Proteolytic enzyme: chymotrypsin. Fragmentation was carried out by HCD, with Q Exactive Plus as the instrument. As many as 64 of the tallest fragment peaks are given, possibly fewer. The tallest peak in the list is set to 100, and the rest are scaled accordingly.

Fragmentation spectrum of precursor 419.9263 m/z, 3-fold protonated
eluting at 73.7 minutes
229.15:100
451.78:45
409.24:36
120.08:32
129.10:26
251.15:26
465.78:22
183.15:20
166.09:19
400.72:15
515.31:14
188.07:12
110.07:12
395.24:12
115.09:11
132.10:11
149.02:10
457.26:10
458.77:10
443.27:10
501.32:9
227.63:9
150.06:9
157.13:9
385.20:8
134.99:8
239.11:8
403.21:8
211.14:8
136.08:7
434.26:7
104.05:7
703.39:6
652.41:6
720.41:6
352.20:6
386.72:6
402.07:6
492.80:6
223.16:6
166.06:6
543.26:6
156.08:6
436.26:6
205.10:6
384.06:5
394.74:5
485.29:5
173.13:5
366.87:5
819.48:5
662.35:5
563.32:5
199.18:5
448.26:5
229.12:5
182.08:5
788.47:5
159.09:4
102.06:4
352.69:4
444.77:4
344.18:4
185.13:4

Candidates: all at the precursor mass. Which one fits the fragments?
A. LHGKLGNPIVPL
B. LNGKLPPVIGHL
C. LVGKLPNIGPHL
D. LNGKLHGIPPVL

Best fit: A

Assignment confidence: 0.99
Peak assignments: immonium H at 110.07; y1 at 132.10; y2-H2O at 211.14; a2 at 223.16; y2 at 229.15; b2 at 251.15; b7-NH3 2+ at 352.20; b8-NH3 2+ at 400.72; b8 2+ at 409.24; b4 at 436.26; b9-NH3 2+ at 457.26; b9 2+ at 465.78; b10 2+ at 515.31; y6 at 652.41; b7-NH3 at 703.39; b7 at 720.41